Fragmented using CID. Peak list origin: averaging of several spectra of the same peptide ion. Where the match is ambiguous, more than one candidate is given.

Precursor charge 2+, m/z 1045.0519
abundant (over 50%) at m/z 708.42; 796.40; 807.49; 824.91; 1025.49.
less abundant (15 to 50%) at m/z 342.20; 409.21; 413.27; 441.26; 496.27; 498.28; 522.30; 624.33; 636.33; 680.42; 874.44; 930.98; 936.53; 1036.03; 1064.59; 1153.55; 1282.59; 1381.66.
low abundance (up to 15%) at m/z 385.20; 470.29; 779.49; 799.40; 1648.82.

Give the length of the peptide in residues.
Length: 18 residues.

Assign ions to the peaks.
y3 409.21 | y4 522.30 | y5 636.33 | y6 799.40 | y8 1025.49 | y9 1153.55 | y10 1282.59 | y11 1381.66 | y13(2+) 796.40 | y14 1648.82 | y14(2+) 824.91 | y15(2+) 874.44 | y16(2+) 930.98 | b3 342.20 | b4 441.26 | b5 498.28 | b7 708.42 | b8 807.49 | b9 936.53 | b10 1064.59 | a4 413.27 | a5 470.29 | a7 680.42 | a8 779.49 | precursor-H2O(2+) 1036.03 | int. DLVG 385.20

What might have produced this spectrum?
1. LDLVGPIVEQPEYNLFSR (confidence 0.99)